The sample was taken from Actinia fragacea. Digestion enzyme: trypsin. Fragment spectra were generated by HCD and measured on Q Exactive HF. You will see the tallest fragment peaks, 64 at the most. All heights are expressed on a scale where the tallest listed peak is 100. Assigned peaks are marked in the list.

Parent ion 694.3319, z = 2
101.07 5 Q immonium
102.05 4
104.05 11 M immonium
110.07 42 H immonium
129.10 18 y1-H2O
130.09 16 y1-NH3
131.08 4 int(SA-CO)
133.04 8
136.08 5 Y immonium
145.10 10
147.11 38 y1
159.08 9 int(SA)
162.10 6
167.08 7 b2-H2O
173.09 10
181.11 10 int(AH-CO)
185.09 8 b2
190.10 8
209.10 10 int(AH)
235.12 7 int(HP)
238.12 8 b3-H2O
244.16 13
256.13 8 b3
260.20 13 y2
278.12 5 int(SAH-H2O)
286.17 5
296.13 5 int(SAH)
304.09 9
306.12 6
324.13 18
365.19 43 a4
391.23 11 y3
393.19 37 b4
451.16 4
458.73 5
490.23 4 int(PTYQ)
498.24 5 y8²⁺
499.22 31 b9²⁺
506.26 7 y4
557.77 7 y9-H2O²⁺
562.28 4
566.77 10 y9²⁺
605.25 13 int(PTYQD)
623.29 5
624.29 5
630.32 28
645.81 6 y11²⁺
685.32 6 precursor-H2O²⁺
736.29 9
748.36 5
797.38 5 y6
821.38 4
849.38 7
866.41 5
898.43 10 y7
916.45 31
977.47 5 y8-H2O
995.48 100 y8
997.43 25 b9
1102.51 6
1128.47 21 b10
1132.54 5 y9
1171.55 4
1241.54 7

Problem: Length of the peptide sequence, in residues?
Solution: The peptide has 12 residues.

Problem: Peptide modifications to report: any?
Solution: No modification to report.

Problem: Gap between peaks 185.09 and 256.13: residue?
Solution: A gap of 71.04 fits alanine (A), residue mass 71.04.

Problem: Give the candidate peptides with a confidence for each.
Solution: PSAHPTYQDMIK - very strong

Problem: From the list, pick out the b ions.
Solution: b2, b3, b4, b9 and b10.

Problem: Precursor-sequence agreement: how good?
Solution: The expected m/z is 694.3374, making the error -7.9 ppm.

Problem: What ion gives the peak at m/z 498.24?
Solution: Identity of m/z 498.24: y8²⁺ - the last 8 residues (PTYQDMIK), charge 2+.

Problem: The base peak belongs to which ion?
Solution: The ion y8 accounts for m/z 995.48: the last 8 residues (PTYQDMIK), charge 1+.